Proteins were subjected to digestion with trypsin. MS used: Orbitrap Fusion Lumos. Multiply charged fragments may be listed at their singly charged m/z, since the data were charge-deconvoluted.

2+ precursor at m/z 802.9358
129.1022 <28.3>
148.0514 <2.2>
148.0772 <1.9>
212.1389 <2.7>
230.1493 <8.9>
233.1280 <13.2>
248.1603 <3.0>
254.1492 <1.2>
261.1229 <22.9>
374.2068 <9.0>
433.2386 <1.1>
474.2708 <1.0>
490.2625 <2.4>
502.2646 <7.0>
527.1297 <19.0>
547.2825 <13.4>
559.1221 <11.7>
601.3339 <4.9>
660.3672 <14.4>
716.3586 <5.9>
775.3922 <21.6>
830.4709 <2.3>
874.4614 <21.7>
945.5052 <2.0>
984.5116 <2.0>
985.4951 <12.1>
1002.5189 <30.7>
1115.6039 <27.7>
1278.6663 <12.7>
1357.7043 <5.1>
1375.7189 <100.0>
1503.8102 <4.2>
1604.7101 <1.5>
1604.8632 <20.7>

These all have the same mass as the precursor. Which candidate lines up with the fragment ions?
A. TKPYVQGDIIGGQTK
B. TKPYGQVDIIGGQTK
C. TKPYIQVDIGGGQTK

Choice C, TKPYIQVDIGGGQTK. Matched b and y ions stand at 10 for A, 11 for B and 16 for C.

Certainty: firm, 99%
Peak identities:
y1-H2O 129.1022
b2-H2O 212.1389
b2 230.1493
internal-PY-CO 233.1280
y2 248.1603
internal-PY 261.1229
internal-PYI 374.2068
y4 433.2386
b4 490.2625
internal-PYIQ 502.2646
y6 547.2825
internal-PYIQV 601.3339
y7 660.3672
internal-PYIQVD 716.3586
y8 775.3922
b7 830.4709
y9 874.4614
b8 945.5052
y10-H2O 984.5116
y10-NH3 985.4951
y10 1002.5189
b10 1115.6039
y12 1278.6663
b13 1357.7043
y13 1375.7189
y14 1503.8102
parent 1604.8632